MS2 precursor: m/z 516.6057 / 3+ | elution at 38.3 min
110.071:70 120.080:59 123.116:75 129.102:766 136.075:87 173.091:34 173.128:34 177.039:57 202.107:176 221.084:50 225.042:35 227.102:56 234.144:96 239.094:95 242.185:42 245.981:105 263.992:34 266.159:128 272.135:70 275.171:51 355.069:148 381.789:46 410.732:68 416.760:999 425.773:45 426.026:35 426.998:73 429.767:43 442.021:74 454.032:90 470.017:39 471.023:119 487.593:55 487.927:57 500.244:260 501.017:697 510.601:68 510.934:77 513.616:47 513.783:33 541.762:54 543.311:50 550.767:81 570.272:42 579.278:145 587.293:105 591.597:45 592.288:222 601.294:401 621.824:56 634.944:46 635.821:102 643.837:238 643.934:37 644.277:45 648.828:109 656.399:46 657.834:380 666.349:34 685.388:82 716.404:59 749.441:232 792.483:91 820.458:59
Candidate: RDRDLEVDTTLKS
Match confidence: fairly confident
Chemical formula: C63H110N20O25
Monoisotopic mass: 1546.7951 Da
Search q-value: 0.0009
Protein match: Collagen alpha-1(I) chain (COL1A1, P02452)
Residues: 1225-1237
Neutral mass: 1546.795 Da
Order not shown by the fragments: R1-D2, R3-D8, K12-S13
Assigned peaks: y2 = 234.144, b2 = 272.135, b8^2 = 500.244, b9^2 = 550.767, b10^2 = 601.294, b11^2 = 657.834, y5-18^2 = 266.159, b9-18^2 = 541.762, b10-18^2 = 592.288, b11-18^2 = 648.828, p-18^3 = 510.601, p-18^3+i = 510.934

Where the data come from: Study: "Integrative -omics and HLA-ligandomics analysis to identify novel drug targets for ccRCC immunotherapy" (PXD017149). Sampled organism(s): Homo sapiens. The sample: material: tumor tissue; clinical group: clear cell renal cell carcinoma; extract: HLA class II peptides (Tü39 and L243 immunoprecipitation). Measurement was carried out with no protease digestion. For these measurements the instrument was LTQ Orbitrap and fragmentation was done by HCD.